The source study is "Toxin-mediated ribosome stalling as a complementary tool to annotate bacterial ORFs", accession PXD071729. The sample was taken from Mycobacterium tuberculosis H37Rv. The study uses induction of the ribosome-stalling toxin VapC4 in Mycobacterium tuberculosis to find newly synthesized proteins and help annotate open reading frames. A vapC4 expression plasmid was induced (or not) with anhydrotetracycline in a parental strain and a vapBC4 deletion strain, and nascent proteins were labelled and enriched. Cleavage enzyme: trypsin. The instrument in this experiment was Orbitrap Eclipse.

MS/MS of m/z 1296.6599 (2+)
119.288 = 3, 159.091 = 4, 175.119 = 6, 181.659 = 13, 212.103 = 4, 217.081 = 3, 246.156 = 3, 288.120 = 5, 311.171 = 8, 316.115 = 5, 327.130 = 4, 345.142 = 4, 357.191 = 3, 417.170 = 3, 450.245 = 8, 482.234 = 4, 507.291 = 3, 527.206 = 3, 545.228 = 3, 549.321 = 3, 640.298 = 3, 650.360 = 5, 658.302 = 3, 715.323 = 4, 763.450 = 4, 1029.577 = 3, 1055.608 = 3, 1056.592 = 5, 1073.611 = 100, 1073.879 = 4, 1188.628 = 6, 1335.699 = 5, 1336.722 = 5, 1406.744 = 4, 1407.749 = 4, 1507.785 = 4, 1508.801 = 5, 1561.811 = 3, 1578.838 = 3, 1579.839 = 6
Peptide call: GATDAELGWIATAFDPNVLTVGFAR, 99%
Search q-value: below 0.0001
Protein match: Glycogen phosphorylase (glgP, P9WMW1)
Position in protein: 492-516
Measured neutral mass: 2591.305 Da
Order not shown by the fragments: G1-D4, A5-E6, W9-I10, P16-V18, G22-F23
Fragment assignments: 159.091: W immonium, 175.119: y(1), 212.103: b(3)-H2O, 217.081: internal TD, 246.156: y(2), 288.120: internal ATD, 311.171: internal PNV, 316.115: internal DAE, 327.130: b(4)-H2O, 345.142: b(4), 357.191: internal LGW, 450.245: y(4), 527.206: b(6)-H2O, 545.228: b(6), 549.321: y(5), 640.298: b(7)-H2O, 650.360: y(6), 658.302: b(7), 715.323: b(8), 763.450: y(7), 1055.608: y(10)-H2O, 1056.592: y(10)-NH3, 1073.611: y(10), 1188.628: y(11), 1335.699: y(12), 1406.744: y(13), 1407.749: y(13) iso1, 1507.785: y(14), 1508.801: y(14) iso1, 1561.811: y(15)-NH3, 1578.838: y(15), 1579.839: y(15) iso1